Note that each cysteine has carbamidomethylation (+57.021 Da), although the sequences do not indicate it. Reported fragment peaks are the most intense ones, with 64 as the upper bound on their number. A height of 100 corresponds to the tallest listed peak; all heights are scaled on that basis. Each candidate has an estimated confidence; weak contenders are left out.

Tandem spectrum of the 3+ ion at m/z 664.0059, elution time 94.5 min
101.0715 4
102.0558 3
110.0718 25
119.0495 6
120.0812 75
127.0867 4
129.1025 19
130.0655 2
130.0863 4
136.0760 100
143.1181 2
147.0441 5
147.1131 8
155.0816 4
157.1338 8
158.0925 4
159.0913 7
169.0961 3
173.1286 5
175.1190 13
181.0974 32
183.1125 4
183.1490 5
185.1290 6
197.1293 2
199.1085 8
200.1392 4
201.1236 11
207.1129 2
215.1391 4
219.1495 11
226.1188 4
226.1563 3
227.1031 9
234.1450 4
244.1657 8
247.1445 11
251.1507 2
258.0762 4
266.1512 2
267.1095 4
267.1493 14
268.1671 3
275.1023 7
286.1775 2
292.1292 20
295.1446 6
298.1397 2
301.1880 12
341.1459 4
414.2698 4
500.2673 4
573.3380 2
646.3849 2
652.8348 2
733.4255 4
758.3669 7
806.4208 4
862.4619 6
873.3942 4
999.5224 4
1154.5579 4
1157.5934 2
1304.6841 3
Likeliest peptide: YQVFFFGTHETAFLGPK selected as M+1, 90%
Modified residues: none
Molecular formula: C98H133N21O24
Calculated monoisotopic mass: 1987.9832 Da
Intensity explained: 66%
Backbone bonds with an ion: 10 of 16
Precursor neutral mass: 1988.996 Da (M+1 peak)
Peak labels: 147.1131: y1, 244.1657: y2, 301.1880: y3, 414.2698: y4, 733.4255: y7, 862.4619: y8, 999.5224: y9, 500.2673: y9 2+, 1157.5934: y11, 652.8348: y12 2+, 292.1292: b2, 129.1025: y1-H2O, 130.0863: y1-NH3, 226.1563: y2-H2O, 275.1023: b2-NH3, 127.0867: internal GP-CO, 155.0816: internal GP, 219.1495: internal VF-CO, 247.1445: internal VF, 267.1095: internal HE, 267.1493: internal FF-CO, 268.1671: internal LGP, 295.1446: internal FF, 101.0715: Imm-Q, 102.0558: Imm-E, 110.0718: Imm-H, 120.0812: Imm-F, 136.0760: Imm-Y

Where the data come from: Sample from Felis catus. Sample details: material: brain tissue; health: healthy. Protease for the digest: trypsin. The spectra come from Q Exactive HF, and fragmentation was by HCD.